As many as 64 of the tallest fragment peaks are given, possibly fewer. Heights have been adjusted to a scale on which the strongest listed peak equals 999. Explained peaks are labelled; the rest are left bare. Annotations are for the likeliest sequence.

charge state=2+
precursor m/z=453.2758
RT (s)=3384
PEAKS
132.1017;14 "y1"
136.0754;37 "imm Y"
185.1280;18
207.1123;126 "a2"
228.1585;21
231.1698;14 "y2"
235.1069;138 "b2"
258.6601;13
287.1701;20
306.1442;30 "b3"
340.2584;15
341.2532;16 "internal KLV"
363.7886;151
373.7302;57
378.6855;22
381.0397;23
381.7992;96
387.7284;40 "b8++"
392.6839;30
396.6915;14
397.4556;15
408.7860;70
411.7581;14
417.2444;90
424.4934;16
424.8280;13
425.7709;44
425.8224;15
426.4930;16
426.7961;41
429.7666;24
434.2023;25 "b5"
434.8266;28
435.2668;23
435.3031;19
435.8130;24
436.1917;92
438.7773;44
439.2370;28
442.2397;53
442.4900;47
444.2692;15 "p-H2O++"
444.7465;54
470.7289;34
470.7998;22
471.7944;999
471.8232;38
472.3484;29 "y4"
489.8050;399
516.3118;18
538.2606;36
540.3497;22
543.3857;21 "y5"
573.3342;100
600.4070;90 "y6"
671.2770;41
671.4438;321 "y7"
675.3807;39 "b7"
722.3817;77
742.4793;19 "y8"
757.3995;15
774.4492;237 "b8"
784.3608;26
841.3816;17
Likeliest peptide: YAAGAKLVL (prob. 99%)
Chemical formula: C43H72N10O11; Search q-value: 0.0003; Source protein: Dehydrogenase/reductase SDR family member 7B (DHRS7B, Q6IAN0); Residues: 73-81; Residues whose order the peaks leave open: K6-L7

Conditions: In terms of species, the sample is from Homo sapiens. Note that the peptides were measured with no protease digestion. The fragmentation method was CID, and the measurements were made on LTQ Orbitrap.